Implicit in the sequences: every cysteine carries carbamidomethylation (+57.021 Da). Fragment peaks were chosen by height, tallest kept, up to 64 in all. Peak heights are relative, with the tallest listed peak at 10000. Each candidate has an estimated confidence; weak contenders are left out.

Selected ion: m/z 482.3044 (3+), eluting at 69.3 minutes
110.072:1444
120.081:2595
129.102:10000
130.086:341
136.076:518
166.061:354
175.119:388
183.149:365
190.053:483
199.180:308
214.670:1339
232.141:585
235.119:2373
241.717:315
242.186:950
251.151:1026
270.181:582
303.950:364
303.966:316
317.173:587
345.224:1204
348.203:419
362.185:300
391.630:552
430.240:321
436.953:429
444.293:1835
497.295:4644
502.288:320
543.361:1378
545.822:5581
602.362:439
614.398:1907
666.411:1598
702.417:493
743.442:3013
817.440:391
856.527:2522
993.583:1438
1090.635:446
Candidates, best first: {"IKLPHLEAVVIGR": "confident"}
Chemical formula: C67H117N19O16; Matched intensity: 62%; Bonds covered: 12 of 12; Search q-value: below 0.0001; Order not fixed by the main ion series: none
Fragment assignments: 175.119 [y1] | 232.141 [y2] | 345.224 [y3] | 444.293 [y4] | 543.361 [y5] | 614.398 [y6] | 743.442 [y7] | 856.527 [y8] | 993.583 [y9] | 497.295 [y9++] | 1090.635 [y10] | 545.822 [y10++] | 602.362 [y11++] | 666.411 [y12++] | 242.186 [b2] | 235.119 [internal PH] | 251.151 [internal HL] | 270.181 [internal AVV] | 348.203 [internal LPH] | 110.072 [immonium H]

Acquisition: The sample was sourced from Mus musculus. Biotinylated synthetic RNA baits (A or m6A) on streptavidin-agarose incubated with mHippoE-2 cell lysate, washed at least five times, eluted with free biotin; LC-MS/MS on Q Exactive HF. Sample details: strain: mHippoE-2; material: hippocampal cell line lysate; extract: RNA pulldown, streptavidin-agarose, biotin elution. Digestion protease: trypsin. MS/MS acquired on Q Exactive HF.